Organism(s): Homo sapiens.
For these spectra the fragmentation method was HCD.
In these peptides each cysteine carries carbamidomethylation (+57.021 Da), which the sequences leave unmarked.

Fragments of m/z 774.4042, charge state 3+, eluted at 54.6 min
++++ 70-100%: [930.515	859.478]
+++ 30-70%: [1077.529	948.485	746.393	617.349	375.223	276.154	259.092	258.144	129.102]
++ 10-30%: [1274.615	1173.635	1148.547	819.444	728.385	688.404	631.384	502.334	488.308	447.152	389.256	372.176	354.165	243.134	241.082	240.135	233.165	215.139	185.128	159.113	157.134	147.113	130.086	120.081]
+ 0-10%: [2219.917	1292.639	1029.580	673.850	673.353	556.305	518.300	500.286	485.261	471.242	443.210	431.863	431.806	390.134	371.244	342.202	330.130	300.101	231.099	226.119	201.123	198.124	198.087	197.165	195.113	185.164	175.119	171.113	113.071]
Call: KFIIEGMEEAGSVALEELVEK - 0.99
Modified residues: none
Chemical formula: C103H169N23O35S
Monoisotopic mass: 2320.1872 Da
Error: +1.5 ppm
Explained intensity: 88%
Backbone bonds with an ion: 17 of 20
Annotated peaks: 147.113 (y1), 276.154 (y2), 375.223 (y3), 488.308 (y4), 617.349 (y5), 746.393 (y6), 859.478 (y7), 930.515 (y8), 1029.580 (y9), 1173.635 (y11), 389.256 (b3), 502.334 (b4), 631.384 (b5), 688.404 (b6), 819.444 (b7), 948.485 (b8), 1077.529 (b9), 129.102 (y1-H2O), 130.086 (y1-NH3), 258.144 (y2-H2O), 728.385 (y6-H2O), 371.244 (b3-H2O), 1274.615 (b12-H2O), 157.134 (internal AL-CO), 171.113 (internal VA), 185.128 (internal AL), 215.139 (internal IE-CO), 231.099 (internal EE-CO), 241.082 (internal EE-H2O), 243.134 (internal IE), 259.092 (internal EE), 330.130 (internal EEA), 342.202 (internal ELV), 354.165 (internal LEE-H2O), 372.176 (internal LEE), 390.134 (internal MEE), 443.210 (internal ALEE), 447.152 (internal EGME), 471.242 (internal EELV), 485.261 (internal LEEL), 120.081 (Imm-F)